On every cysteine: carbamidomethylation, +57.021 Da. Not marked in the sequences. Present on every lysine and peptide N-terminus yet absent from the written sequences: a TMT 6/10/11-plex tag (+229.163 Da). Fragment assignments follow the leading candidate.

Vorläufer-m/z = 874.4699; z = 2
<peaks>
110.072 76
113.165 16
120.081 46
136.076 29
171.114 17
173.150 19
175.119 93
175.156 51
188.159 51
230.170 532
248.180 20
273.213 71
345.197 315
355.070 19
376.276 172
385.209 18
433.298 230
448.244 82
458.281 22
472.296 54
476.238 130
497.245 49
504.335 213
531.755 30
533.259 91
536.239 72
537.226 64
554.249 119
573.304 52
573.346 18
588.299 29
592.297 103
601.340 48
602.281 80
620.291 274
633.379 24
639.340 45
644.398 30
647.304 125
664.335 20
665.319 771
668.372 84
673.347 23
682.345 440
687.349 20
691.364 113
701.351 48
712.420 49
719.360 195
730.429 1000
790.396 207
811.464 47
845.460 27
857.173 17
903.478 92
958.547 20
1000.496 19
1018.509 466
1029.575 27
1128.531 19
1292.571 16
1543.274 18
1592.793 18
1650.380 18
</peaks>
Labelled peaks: [(376.276, "y1"), (433.298, "y2"), (504.335, "y3"), (633.379, "y4"), (730.429, "y5"), (845.460, "y6"), (958.547, "y7"), (1029.575, "y8"), (345.197, "b1"), (476.238, "b2"), (533.259, "b3"), (620.291, "b4"), (719.360, "b5"), (790.396, "b6"), (903.478, "b7"), (1018.509, "b8"), (712.420, "y5-H2O"), (602.281, "b4-H2O"), (701.351, "b5-H2O"), (1000.496, "b8-H2O"), (448.244, "a2"), (592.297, "a4"), (691.364, "a5"), (171.114, "VA internal"), (230.170, "intact tag")]
Top candidate: DMGSVALDPEAGK
Assignment confidence: 99%
Calculated mass: 1746.9228 Da | Share of listed intensity explained: 62% | Bond coverage: 12 of 12 | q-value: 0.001 | Protein: GPN-loop GTPase 1 (Gpn1, Q8VCE2) | Location: 298-310 | Protein's organism: Mus musculus | Precursor neutral mass: 1746.925 Da

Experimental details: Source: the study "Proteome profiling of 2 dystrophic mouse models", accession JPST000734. The sample was prepared from Mus musculus. Protease: trypsin. The peptide ions were fragmented by HCD; the mass spectrometer was Q Exactive.